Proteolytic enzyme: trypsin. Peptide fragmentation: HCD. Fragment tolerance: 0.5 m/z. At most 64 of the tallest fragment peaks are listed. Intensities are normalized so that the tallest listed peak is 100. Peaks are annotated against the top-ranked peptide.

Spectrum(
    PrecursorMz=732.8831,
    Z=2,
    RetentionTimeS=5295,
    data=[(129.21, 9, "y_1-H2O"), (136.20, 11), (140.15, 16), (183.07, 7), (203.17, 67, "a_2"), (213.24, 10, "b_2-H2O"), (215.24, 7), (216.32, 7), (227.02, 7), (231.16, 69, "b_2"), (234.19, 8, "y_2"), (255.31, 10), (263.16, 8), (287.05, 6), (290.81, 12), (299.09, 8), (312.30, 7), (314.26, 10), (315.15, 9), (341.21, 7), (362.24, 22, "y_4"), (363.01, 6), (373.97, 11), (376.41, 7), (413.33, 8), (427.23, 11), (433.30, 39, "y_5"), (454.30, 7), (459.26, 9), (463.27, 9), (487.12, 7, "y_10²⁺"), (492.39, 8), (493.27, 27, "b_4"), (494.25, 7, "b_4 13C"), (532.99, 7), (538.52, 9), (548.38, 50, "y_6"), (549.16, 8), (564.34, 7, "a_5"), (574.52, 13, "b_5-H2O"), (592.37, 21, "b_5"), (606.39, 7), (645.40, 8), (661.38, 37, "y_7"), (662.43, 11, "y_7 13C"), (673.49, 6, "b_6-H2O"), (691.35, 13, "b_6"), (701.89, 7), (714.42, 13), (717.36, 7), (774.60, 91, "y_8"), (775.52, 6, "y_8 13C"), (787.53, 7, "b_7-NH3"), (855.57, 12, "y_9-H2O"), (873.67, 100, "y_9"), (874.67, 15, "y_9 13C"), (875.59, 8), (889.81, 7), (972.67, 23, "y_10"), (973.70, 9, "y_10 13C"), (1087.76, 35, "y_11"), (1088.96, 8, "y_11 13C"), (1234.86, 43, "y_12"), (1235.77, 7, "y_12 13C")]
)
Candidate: TEFDVVLIDAGASK [high]
Modifications: none | Molecular formula: C65H105N15O23 | Cleavages seen: 10 of 13 | Source protein: Large ribosomal subunit protein bL12 (rplL, Q9RST0) | Protein positions: 55-68 | Taxon: Deinococcus radiodurans | Observed mass: 1463.752 Da